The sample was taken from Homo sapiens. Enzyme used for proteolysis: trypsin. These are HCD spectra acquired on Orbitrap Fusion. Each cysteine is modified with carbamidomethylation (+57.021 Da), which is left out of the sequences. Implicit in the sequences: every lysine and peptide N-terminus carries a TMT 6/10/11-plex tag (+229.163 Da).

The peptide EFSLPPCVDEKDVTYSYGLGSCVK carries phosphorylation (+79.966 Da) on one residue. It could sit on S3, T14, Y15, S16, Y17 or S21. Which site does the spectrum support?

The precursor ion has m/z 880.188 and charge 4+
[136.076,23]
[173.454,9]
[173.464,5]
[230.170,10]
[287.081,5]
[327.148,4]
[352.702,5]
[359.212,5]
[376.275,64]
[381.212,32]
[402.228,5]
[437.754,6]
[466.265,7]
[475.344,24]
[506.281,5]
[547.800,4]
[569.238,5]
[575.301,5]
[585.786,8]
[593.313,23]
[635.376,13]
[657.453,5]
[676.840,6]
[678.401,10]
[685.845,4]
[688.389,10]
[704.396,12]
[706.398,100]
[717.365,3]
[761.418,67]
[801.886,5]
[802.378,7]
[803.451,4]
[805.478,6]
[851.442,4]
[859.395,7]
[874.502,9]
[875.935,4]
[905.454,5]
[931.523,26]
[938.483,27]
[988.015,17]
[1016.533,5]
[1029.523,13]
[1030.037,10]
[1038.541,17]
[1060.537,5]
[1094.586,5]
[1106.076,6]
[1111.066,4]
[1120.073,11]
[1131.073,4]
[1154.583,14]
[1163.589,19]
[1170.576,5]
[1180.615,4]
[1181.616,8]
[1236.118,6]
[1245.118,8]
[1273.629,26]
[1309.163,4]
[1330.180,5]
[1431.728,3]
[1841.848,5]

Result: site S21, EFSLPPCVDEKDVTYSYGLGS[Phospho]CVK. Judged by y5 at 859.395, b17^2+ at 1245.118 and b18^2+ at 1273.629, the fit is to S21 and not to Y17. The ions b16^2+ at 1163.589, b17^2+ at 1245.118 and b18^2+ at 1273.629 fit S21 and not S16. With the modification on S21 there is a fit to b15^2+ at 1120.073, b16^2+ at 1163.589 and b18^2+ at 1273.629; with it on Y15 there is not.

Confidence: almost certain, 99%
Interpreted peaks: b4 at 706.398; y5-H3PO4 at 761.418; y1 at 376.275; y5-H3PO4^2+ at 381.212; b12^2+ at 938.483; b18^2+ at 1273.629; y7-H3PO4 at 931.523; y2 at 475.344; immonium Y at 136.076; b3 at 593.313; b16^2+ at 1163.589; b14^2+ at 1038.541; b13^2+ at 988.015; b16-H2O^2+ at 1154.583; y3 at 635.376; y4-H3PO4 at 704.396; b15^2+ at 1120.073; cleaved tag at 230.170; a4 at 678.401; b4-H2O at 688.389; y6-H3PO4 at 874.502; b17^2+ at 1245.118; y9-H3PO4 at 1181.616; y7-H3PO4^2+ at 466.265; y5 at 859.395; y4 at 802.378; b17-H2O^2+ at 1236.118; y6-H3PO4^2+ at 437.754; b1 at 359.212; int. PPCVD at 569.238; y8-H3PO4 at 1094.586; y4-H3PO4^2+ at 352.702; b2 at 506.281; b19^2+ at 1330.180; b3-H2O at 575.301; b7 at 1060.537; b5 at 803.451; y17-H3PO4^2+ at 1180.615; y16-H3PO4^2+ at 1131.073; b15-H2O^2+ at 1111.066; y8-H3PO4^2+ at 547.800; y19-H3PO4^2+ at 1309.163; precursor-NH3^4+ at 875.935; int. DEKD at 717.365